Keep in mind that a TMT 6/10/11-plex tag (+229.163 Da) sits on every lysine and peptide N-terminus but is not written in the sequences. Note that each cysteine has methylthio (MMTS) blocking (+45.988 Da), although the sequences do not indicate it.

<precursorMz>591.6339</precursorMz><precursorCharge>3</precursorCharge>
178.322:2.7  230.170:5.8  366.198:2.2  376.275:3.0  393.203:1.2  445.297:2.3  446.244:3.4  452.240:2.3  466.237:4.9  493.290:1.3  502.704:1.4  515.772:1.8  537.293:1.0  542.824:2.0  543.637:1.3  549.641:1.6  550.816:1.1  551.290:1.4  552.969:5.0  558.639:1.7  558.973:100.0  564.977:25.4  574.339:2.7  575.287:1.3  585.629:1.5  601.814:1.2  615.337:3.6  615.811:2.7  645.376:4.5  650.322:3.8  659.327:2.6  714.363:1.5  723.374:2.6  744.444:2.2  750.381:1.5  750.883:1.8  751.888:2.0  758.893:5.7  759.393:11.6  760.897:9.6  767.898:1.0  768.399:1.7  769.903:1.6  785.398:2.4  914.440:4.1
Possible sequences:
1) SEERAEVAES[Phospho]K, almost certain, 99%
Modifications: phosphorylation on S10 | Molecular formula: C65[13C]8H124N17[15N]2O29P | Calculated mass: 1771.8759 Da | Precursor mass error: +2.2 ppm | Bond coverage: 8 of 10 | Measured neutral mass: 1771.880 Da | Order taken from the database: S1-E2, A5-E6
Fragment annotation: 230.170 is cleaved tag, 366.198 is b4²⁺, 376.275 is y1, 393.203 is b5-NH3²⁺, 445.297 is y2-H3PO4, 446.244 is b2, 466.237 is b6²⁺, 515.772 is b7²⁺, 550.816 is y8-H3PO4²⁺, 551.290 is b8²⁺, 558.973 is precursor-H3PO4³⁺, 574.339 is y3-H3PO4, 575.287 is b3, 585.629 is precursor-H2O³⁺, 615.337 is y9-H3PO4²⁺, 615.811 is b9²⁺, 645.376 is y4-H3PO4, 650.322 is b10-H3PO4²⁺, 714.363 is b4-NH3, 744.444 is y5-H3PO4, 785.398 is b5-NH3, 914.440 is b6-NH3

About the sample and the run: Origin (species): Mus musculus. Conditions of this sample: strain: C57BL/6J; material: quadriceps muscle; extract: TiO2 phosphopeptide enrichment (acetyl-lysine flow-through); sex: male; mixed groups: young, aged, aged + Corylin, pooled reference. Protein digestion was performed with trypsin. Spectra were acquired on Orbitrap Fusion Lumos.